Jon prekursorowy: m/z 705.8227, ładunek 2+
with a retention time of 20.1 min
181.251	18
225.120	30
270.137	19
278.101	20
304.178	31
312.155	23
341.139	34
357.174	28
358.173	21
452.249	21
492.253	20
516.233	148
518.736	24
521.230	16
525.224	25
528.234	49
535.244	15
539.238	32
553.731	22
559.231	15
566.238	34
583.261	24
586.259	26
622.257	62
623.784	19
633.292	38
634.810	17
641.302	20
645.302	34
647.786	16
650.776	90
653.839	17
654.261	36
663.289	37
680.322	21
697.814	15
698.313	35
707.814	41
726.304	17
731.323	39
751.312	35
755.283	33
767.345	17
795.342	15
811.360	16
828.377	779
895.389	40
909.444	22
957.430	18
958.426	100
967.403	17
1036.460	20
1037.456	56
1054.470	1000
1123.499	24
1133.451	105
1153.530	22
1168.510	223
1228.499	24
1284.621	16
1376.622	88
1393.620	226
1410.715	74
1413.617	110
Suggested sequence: [Acetyl]-SLNPEPSQPDER [99%]
Modifications: acetylation on the N-terminus
Molecular formula: C58H91N17O24
Intensity explained: 60%
From protein: diacylglycerol O-acyltransferase (PDIGIT_LOCUS15080, A0A9W4UTF1)
Location: 2-13
Protein's organism: Periconia digitata
Measured neutral mass: 1409.631 Da
Order not shown by the fragments: P9-R12
Marked peaks:
y4	516.233
y6	731.323
y7	828.377
y8	957.430
y9	1054.470
y10	1168.510
y11(2+)	641.302
b3	357.174
b5	583.261
b6	680.322
b7	767.345
y7-NH3	811.360
y9-H2O	1036.460
y9-NH3	1037.456
y9-H2O(2+)	518.736
b2-H2O	225.120
b5-NH3	566.238
b6-NH3	663.289
PSQPD internal	525.224
PEPSQ internal	539.238

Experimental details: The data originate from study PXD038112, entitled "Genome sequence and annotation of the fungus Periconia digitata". Sample organism: Periconia digitata. The peptides come from proteins digested with trypsin. Instrument | timsTOF Pro.